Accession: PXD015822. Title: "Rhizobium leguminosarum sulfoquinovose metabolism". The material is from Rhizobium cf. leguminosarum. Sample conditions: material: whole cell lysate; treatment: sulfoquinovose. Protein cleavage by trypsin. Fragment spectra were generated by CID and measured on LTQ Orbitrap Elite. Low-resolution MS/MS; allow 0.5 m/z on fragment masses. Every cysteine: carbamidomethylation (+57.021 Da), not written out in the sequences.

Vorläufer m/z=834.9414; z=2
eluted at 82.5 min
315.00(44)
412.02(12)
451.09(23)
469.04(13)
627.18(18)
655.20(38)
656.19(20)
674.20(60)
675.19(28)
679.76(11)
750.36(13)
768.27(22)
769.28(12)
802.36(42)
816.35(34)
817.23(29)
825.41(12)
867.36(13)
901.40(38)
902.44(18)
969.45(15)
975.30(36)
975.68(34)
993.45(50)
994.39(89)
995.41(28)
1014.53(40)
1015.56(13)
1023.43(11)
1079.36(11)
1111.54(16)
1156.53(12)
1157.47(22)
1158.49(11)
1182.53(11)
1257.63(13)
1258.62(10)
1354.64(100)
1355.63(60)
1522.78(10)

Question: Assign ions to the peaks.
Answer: {"y3+": 315.00, "b5+": 412.02, "b6-H2O+": 451.09, "b6+": 469.04, "a7+": 627.18, "b7+": 655.20, "b7+ isotope": 656.19, "y6+": 674.20, "y6+ isotope": 675.19, "y12++": 679.76, "b8-H2O+": 750.36, "b8+": 768.27, "b8+ isotope": 769.28, "y7+": 802.36, "b9+": 867.36, "y8+": 901.40, "y8+ isotope": 902.44, "y9+": 1014.53, "y9+ isotope": 1015.56, "y10-H2O+": 1182.53, "y11+": 1257.63, "y11+ isotope": 1258.62, "b13+": 1354.64, "b13+ isotope": 1355.63, "b15+": 1522.78}

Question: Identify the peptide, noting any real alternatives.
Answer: (-17.03)-QAGATGWIVKPFDPAK (0.99)

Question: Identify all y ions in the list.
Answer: y3, y6, y7, y8, y9, y11 and y12.

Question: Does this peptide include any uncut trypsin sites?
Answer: None.

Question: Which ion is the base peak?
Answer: It is b13+ at m/z 1354.64: the first 13 residues (QAGATGWIVKPFD), charge 1+.

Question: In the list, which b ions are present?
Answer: b5, b6, b7, b8, b9, b13 and b15.